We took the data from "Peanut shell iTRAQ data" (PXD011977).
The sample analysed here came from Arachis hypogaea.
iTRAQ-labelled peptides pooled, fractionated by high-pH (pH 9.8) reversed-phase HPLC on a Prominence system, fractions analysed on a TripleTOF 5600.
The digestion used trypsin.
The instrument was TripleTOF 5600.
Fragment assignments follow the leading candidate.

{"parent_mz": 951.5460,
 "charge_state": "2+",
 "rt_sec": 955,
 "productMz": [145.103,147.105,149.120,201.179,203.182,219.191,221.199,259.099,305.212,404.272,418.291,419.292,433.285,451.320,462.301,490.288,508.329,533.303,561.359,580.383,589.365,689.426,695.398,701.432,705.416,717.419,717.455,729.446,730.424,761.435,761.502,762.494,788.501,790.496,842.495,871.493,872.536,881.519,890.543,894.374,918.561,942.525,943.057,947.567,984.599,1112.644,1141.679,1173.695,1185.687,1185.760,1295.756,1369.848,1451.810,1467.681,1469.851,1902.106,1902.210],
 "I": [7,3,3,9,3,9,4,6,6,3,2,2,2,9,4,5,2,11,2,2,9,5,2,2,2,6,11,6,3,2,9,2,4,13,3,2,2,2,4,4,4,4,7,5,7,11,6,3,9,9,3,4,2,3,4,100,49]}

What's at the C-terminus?
K, lysine.

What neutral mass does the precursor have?
1901.077 Da [(m/z − 1.00728) × 2].

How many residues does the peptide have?
A total of 13 residues.

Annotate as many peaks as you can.
451.320 = y1+; 790.496 = y4+; 918.561 = y6+; 490.288 = b2+; 589.365 = b3+; 717.419 = b4+; 871.493 = b6+; 1112.644 = b9+; 1451.810 = b12+; 1295.756 = y10-H2O+; 462.301 = a2+; 561.359 = a3+; 689.426 = a4+; 943.057 = parent-NH3++; 305.212 = cleaved tag

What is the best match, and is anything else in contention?
  [+304.2054]-GQVQPGLGAPLEK[+304.2054] | 99%

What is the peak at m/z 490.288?
The peak at m/z 490.288 is assigned to b2+, which represents the first 2 residues (GQ), charge 1+.

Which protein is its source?
Thioredoxin domain-containing protein (Ahy_B03g063225, A0A444ZWJ4), residues 147 to 159 (other genes whose proteins hold it: 1).

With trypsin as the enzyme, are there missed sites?
The peptide contains none.